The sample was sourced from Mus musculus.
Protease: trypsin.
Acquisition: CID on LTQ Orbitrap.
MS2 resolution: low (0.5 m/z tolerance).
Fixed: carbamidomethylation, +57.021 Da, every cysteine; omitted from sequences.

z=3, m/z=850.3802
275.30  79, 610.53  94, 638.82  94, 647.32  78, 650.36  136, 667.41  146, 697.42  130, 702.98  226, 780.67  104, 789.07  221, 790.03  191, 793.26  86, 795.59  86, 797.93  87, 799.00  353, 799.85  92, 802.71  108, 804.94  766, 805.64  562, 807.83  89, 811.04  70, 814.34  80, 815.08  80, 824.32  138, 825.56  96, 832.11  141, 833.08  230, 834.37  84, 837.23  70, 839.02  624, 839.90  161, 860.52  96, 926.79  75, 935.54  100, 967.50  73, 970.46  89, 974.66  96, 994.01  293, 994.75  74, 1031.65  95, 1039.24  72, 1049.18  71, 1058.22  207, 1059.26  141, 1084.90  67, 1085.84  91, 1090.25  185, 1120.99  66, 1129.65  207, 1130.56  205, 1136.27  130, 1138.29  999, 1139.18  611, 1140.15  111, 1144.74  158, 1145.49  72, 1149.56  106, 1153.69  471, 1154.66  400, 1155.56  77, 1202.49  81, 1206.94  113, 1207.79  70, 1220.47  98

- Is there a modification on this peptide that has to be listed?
  No modification to report.

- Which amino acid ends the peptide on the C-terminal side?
  Lysine, K.

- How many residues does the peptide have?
  The peptide is 20 residues long.

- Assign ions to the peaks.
  610.53 (y5); 697.42 (y6 +S); 860.52 (y7 +Y); 1058.22 (y17++); 1138.29 (y18++ +C); 1206.94 (y19++ +H); 804.94 (y19+++); 275.30 (b2 +HH); 824.32 (b6); 789.07 (b12++); 926.79 (b14++ +IY); 970.46 (b15++ +S); 647.32 (b15+++); 1039.24 (b16++ +H); 1153.69 (b18++ +TK); 1202.49 (b19++ +P); 1049.18 (y17-H2O++)

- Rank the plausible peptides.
  HHCEPYTSFCQEIYSHTKPK [99%]

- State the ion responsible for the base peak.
  Peak m/z 1138.29 -> y18++: the last 18 residues (CEPYTSFCQEIYSHTKPK), charge 2+.

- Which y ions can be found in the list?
  y5, y6, y7, y17, y18 and y19.

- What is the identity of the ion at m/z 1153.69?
  m/z 1153.69: b18++, the first 18 residues (HHCEPYTSFCQEIYSHTK), charge 2+.

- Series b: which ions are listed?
  b2, b6, b12, b14, b15, b16, b18 and b19.